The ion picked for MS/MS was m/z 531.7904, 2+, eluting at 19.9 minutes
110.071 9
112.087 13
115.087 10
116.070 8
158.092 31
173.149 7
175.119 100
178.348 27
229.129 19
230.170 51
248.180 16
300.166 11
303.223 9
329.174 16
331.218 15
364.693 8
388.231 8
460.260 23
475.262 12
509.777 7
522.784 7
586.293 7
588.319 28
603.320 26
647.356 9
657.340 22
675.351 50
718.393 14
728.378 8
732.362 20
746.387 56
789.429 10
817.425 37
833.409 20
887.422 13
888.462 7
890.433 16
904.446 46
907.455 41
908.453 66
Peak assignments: y1+ 175.119, b5+ 746.387, intact tag 230.170, b4+ 675.351, b6+ 817.425, y1-NH3+ 158.092, b3+ 588.319, y6+ 603.320, b2+ 460.260, b4-H2O+ 657.340, y7+ 732.362, y2-NH3+ 229.129, b1+ 331.218, a5+ 718.393, R-NH3 immonium 112.087, y5+ 475.262, y3-NH3+ 300.166, a6+ 789.429, a4+ 647.356, a1+ 303.223, b5-H2O+ 728.378, y4+ 388.231, parent-H2O++ 522.784, b7+ 888.462, y6-NH3+ 586.293
Sequences that fit: {"[TMT6plex]-TEQSAAAR": "very high"}
Modified residues: a TMT 6/10/11-plex tag on the N-terminus
Molecular formula: C40[13C]4H76N13[15N]O16
Intensity explained: 66%
Cleavages seen: 7 of 7
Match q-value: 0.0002
Residues whose order the peaks leave open: none

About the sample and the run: Species listed for the study: Homo sapiens and Mus musculus. Recorded for this sample: material: patient-derived xenograft tumor; clinical group: ER-positive breast cancer; fraction: 05. Digest: trypsin. Instrument used: LTQ Orbitrap. Fragmentation used: HCD.